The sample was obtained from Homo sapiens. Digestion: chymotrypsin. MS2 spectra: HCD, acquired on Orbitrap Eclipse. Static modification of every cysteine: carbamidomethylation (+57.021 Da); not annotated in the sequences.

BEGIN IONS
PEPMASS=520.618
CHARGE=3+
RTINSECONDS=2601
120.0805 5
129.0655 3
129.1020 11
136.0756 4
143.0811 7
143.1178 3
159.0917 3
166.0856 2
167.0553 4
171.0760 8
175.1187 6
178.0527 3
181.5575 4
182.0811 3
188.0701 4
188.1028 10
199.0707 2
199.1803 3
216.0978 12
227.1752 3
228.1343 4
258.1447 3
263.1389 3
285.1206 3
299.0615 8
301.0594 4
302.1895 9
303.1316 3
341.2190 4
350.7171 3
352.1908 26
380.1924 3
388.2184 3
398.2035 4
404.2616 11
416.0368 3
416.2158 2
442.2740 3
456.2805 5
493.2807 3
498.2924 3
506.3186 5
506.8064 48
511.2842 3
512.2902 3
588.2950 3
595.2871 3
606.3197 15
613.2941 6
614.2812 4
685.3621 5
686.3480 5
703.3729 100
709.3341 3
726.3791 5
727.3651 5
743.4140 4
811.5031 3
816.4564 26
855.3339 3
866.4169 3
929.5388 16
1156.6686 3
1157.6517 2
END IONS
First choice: NTSTGGLLLPSDTKR
Match probability: 99%
Runners-up: none in contention
Mods: none | Elemental formula: C65H114N20O24 | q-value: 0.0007 | Protein match: X-ray repair cross-complementing protein 6 (XRCC6, P12956) | Observed mass: 1558.832 Da | Peptide ends: one end was not made by the enzyme | Order taken from the database: N1-T2, G5-L7, S11-D12, T13-K14
Assignments: y1 = 175.1187, y3 = 404.2616, y5 = 606.3197, y6 = 703.3729, y6++ = 352.1908, y7 = 816.4564, y8 = 929.5388, y11 = 1156.6686, b2 = 216.0978, b3 = 303.1316, y6-H2O = 685.3621, y6-NH3 = 686.3480, b2-NH3 = 199.0707, b3-H2O = 285.1206, b7-H2O = 613.2941, b7-NH3 = 614.2812, b8-H2O = 726.3791, b8-NH3 = 727.3651, a2 = 188.1028, LL-CO internal = 199.1803, LL internal = 227.1752, GGL internal = 228.1343, GGLL internal = 341.2190